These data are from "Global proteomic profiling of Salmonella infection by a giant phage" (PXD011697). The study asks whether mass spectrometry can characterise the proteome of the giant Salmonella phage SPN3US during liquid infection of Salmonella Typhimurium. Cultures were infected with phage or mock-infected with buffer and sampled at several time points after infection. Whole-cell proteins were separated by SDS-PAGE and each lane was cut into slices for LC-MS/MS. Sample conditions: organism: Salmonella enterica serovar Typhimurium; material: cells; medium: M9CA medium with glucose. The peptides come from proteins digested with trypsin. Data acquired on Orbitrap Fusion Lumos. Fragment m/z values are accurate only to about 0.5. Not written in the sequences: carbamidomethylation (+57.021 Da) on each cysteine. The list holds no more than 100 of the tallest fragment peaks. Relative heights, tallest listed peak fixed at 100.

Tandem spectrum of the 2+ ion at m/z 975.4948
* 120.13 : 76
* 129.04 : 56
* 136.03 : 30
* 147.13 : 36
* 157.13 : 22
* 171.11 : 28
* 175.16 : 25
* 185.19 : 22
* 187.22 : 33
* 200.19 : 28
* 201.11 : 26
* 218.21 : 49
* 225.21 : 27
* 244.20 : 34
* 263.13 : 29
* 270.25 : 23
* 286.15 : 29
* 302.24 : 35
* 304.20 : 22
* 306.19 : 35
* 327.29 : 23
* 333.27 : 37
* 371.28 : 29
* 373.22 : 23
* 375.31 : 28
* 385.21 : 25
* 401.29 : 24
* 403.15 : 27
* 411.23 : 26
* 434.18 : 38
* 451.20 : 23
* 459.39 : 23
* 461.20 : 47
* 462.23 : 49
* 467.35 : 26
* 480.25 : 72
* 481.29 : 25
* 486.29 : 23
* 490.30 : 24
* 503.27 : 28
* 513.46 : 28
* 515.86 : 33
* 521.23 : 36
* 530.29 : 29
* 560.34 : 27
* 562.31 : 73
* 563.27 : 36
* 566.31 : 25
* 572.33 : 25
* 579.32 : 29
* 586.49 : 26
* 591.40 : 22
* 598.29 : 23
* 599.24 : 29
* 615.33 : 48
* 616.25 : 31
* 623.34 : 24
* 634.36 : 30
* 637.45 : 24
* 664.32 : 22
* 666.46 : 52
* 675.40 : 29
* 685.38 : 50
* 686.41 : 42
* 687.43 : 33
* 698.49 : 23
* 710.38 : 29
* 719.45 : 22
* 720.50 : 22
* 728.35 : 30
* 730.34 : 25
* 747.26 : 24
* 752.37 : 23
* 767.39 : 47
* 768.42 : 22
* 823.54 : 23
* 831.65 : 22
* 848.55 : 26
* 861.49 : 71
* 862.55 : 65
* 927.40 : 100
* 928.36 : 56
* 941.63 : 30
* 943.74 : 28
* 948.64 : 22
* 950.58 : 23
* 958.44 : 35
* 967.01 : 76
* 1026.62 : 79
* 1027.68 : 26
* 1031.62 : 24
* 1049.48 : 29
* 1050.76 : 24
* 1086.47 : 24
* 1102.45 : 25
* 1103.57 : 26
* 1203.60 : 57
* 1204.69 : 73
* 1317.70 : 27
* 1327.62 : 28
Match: SW[Dioxidation]QSLLTQLGEITGQEK
Est. probability: 0.85
Other candidates: n/a
Molecular formula: C84H136N22O31
Calculated monoisotopic mass: 1948.9742 Da
Annotation:
y5 562.31
y8 861.49
y11 1203.60
y1-H2O 129.04
y4 461.20
b3 434.18
y1 147.13
b4 521.23
y5 isotope 563.27
b8-H2O 958.44
b2 306.19
b5 634.36
y6 675.40
b4-H2O 503.27
b7 848.55
y10 1102.45
b6-NH3 730.34
b6 747.26
a6 719.45